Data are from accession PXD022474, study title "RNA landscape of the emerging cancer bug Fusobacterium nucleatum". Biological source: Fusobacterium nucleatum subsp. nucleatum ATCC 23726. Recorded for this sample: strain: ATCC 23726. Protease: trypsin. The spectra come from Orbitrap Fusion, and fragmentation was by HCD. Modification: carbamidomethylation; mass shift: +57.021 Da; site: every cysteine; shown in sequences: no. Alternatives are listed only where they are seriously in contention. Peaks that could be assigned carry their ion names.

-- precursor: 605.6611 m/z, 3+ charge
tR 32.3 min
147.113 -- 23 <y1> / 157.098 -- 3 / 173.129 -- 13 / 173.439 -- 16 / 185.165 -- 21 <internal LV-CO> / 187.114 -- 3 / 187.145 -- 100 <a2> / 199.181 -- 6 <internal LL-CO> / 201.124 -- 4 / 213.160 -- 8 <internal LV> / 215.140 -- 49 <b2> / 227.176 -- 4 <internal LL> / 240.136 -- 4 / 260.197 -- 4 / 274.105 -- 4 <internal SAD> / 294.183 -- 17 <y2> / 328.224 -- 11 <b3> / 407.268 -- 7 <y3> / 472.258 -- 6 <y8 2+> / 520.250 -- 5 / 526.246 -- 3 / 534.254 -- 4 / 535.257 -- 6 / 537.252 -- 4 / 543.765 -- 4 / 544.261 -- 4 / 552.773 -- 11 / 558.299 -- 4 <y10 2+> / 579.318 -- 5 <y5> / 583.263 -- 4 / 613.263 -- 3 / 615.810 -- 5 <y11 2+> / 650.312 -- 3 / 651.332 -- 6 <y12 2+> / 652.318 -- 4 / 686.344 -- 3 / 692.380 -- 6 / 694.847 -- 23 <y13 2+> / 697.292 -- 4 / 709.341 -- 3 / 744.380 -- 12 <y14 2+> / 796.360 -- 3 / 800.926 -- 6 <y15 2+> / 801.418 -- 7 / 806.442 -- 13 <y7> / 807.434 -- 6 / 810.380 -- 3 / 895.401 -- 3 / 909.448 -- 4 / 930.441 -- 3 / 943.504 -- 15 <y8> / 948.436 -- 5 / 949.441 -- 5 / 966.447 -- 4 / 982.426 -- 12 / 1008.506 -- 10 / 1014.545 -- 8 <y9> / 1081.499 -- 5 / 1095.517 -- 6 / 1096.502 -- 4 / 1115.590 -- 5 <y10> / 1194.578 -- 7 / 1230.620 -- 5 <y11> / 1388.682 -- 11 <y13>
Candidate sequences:
- TLLVSADTAHNLGDIFK, 99%
PTMs: none; Formula: C81H131N21O26; Calculated mass: 1813.9574 Da; Error: +2.2 ppm; Matched intensity: 64%; Precursor neutral mass: 1813.961 Da; Residues the ladder does not order: T1-L2, N11-L12, G13-D14